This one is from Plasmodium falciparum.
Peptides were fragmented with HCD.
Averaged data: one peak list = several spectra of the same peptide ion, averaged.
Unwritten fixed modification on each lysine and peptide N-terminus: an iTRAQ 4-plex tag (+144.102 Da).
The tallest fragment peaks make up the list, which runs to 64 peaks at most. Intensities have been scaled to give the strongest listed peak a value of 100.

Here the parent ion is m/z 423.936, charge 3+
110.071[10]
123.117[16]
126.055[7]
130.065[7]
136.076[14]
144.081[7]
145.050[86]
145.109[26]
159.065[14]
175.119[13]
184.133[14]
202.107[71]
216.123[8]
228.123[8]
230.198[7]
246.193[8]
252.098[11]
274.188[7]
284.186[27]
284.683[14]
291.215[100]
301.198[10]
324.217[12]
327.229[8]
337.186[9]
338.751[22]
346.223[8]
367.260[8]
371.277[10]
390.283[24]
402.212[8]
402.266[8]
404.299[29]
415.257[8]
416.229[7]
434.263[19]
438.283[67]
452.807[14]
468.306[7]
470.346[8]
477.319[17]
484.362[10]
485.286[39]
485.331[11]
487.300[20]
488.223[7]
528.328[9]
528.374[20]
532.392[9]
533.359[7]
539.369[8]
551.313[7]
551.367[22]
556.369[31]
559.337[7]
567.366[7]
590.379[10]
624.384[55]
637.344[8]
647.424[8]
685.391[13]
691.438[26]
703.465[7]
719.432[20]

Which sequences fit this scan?
RIAAYLFK
Assignment confidence: 0.99

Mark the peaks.
291.215 y1, 438.283 y2, 556.369 b4, 145.109 intact tag, 691.438 a5, 551.367 y3, 528.374 a4, 719.432 b5, 136.076 imm. Y, 485.331 b3, 274.188 y1-NH3, 468.306 b3-NH3, 533.359 y3-H2O

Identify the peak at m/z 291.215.
m/z 291.215 = y1; the last residue (K), charge 1+.

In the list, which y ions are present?
y1, y2 and y3.

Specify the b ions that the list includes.
b3, b4 and b5.